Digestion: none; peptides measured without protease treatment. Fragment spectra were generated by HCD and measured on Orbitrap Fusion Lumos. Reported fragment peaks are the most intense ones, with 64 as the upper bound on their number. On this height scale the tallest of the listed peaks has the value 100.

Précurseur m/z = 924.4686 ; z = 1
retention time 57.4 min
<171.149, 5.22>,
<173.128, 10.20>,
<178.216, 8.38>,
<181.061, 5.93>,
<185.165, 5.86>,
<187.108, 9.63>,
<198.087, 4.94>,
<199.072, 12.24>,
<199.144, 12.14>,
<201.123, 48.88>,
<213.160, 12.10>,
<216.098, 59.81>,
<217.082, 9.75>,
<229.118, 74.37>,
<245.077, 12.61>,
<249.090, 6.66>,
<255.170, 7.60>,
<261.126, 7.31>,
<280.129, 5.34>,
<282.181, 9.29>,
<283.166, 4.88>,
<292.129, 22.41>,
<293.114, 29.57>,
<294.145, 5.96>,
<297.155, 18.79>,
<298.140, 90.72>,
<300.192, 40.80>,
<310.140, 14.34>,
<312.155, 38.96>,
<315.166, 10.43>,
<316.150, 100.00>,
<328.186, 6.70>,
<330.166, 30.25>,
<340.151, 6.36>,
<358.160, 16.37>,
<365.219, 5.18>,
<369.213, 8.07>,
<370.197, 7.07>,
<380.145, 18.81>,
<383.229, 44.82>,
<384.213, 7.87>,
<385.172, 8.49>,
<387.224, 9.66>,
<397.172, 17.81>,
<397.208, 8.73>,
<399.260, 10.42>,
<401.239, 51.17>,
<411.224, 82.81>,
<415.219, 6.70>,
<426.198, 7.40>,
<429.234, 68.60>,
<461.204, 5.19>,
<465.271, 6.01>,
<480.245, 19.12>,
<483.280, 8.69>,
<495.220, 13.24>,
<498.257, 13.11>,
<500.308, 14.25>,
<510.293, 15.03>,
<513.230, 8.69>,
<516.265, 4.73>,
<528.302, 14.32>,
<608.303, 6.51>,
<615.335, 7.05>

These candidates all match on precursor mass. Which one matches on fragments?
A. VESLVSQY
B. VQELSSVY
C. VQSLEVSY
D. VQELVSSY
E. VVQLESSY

(A)

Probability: 0.99
Peak identities:
mz,ion
310.140,y2 +QY
397.172,y3 +S
229.118,b2 +VE
316.150,b3 +S
429.234,b4 +L
528.302,b5 +V
615.335,b6 +S
292.129,y2-H2O
411.224,b4-H2O
510.293,b5-H2O
201.123,a2
401.239,a4
500.308,a5
282.181,internal-SLV-H2O
297.155,internal-VSQ-H2O
300.192,internal-SLV
312.155,internal-ESL-H2O
315.166,internal-VSQ
330.166,internal-ESL
387.224,internal-SLVS